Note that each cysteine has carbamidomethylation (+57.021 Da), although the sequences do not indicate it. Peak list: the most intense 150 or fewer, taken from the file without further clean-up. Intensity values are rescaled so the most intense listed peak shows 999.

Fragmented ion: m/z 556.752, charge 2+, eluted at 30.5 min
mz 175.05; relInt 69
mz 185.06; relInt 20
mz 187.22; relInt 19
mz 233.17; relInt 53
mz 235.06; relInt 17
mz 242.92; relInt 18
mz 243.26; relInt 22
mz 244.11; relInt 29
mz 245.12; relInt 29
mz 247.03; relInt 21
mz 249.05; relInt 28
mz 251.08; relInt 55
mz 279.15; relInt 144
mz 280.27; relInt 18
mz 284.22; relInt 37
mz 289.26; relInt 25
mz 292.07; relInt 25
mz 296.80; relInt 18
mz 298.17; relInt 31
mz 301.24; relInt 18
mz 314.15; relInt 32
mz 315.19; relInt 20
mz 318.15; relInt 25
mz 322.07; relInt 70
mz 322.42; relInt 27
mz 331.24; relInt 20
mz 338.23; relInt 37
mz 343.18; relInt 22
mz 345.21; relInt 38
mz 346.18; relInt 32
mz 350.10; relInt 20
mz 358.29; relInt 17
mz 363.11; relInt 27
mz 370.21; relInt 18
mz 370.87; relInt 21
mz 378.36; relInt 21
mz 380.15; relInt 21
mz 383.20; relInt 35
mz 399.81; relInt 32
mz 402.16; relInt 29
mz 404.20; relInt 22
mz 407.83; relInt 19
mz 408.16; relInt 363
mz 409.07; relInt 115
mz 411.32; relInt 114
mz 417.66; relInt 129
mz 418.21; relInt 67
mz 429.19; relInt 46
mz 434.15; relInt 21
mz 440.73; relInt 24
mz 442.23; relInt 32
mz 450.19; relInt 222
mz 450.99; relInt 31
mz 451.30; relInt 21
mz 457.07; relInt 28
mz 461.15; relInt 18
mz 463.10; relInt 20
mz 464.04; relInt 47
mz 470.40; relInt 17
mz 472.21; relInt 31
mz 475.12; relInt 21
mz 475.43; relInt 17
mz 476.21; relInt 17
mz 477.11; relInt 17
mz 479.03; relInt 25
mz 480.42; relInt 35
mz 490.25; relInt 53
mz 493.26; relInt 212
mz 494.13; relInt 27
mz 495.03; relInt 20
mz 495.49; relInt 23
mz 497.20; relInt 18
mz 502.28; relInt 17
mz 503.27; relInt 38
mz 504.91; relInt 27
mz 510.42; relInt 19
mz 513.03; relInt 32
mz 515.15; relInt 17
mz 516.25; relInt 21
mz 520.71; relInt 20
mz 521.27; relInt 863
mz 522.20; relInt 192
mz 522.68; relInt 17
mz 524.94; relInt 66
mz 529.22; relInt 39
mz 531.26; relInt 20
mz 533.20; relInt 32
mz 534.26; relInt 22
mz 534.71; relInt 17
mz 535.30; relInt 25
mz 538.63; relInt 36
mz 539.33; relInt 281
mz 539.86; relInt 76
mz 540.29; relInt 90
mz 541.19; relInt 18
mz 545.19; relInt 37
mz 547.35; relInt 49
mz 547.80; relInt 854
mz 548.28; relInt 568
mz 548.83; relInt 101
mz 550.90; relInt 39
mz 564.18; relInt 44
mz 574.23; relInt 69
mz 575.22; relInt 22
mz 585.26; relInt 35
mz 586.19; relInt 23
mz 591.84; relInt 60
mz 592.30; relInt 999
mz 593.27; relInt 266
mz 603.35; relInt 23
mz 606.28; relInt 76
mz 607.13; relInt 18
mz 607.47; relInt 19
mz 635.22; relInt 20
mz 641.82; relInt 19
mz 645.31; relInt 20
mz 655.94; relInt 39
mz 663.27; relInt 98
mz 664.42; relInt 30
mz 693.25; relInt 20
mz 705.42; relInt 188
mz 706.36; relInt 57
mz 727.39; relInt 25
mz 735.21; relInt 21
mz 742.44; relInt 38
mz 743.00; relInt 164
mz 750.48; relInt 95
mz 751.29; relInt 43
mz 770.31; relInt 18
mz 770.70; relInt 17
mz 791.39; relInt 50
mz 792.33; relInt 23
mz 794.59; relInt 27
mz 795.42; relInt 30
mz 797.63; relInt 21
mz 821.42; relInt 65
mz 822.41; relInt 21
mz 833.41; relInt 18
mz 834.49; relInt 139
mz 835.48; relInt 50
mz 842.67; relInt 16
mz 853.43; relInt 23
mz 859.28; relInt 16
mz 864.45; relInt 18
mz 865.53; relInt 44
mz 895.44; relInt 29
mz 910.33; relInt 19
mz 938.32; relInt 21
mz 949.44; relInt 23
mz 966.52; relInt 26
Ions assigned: 175.05 = y1+; 450.19 = y3+; 521.27 = y4+; 592.30 = y5+; 705.42 = y6+; 834.49 = y7+; 417.66 = y7++; 949.44 = y8+; 279.15 = b2+; 408.16 = b3+; 663.27 = b6+; 791.39 = b7+; 938.32 = b8+; 251.08 = a2+; 380.15 = a3+; 493.26 = a4+; 547.80 = precursor-H2O++; 409.07 = b3+ isotope; 450.99 = y3+ isotope; 522.20 = y4+ isotope; 593.27 = y5+ isotope; 664.42 = b6+ isotope; 706.36 = y6+ isotope; 792.33 = b7+ isotope; 835.48 = y7+ isotope
Likeliest peptide: YDEIAAQM[+15.9949]R 99%
Calculated mass: 1111.4968 Da | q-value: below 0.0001 | Protein: AAA domain-containing protein (AB1Y20_020639, A0AB34JVR8) | Position in protein: 19-27 | Observed mass: 1111.489 Da

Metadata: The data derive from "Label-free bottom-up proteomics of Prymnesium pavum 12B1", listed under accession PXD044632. Source organism: Prymnesium parvum. Sample conditions: strain: 12B1; material: lyophilized cell pellet; extract: tryptic peptides (urea/SDS lysate). The proteins underwent trypsin digestion. Instrument: Orbitrap Fusion, CID. Fragments were measured at unit resolution, so match them within 0.5 m/z.